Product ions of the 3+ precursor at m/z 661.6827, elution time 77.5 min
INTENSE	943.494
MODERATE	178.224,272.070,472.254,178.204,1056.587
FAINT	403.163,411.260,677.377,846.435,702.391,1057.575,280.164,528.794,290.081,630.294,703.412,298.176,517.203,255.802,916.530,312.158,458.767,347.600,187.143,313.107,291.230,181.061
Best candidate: (+42.01)-SC(+57.02)INLPTVLPGSPSK(+114.04)TR
Reliability: 99%
Formula: C84H143N25O28S; Monoisotopic mass: 1982.0255 Da; Intensity explained: 66%; Cleavages seen: 8 of 16; Organism: Homo sapiens; Residues the ladder does not order: S1-C2, P6-V8, G11-S12, P13-R17
What each peak is: 272.070 b2-H2O; 280.164 internal-PTV-H2O; 290.081 b2; 298.176 internal-PTV; 403.163 b3; 411.260 internal-LPTV; 472.254 y8++; 517.203 b4; 528.794 y9++; 630.294 b5; 677.377 y12++; 702.391 y5; 846.435 y7; 943.494 y8; 1056.587 y9

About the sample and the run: The biological source of the sample is Homo sapiens. Sample details: strain: HEK293T; material: cells; genotype: mysterin RING finger and RZ finger mutant (H4014N/H4509A) overexpression; extract: K-ε-GG ubiquitin remnant peptide enrichment. Protein cleavage by trypsin. Acquired on Orbitrap Fusion Lumos with HCD.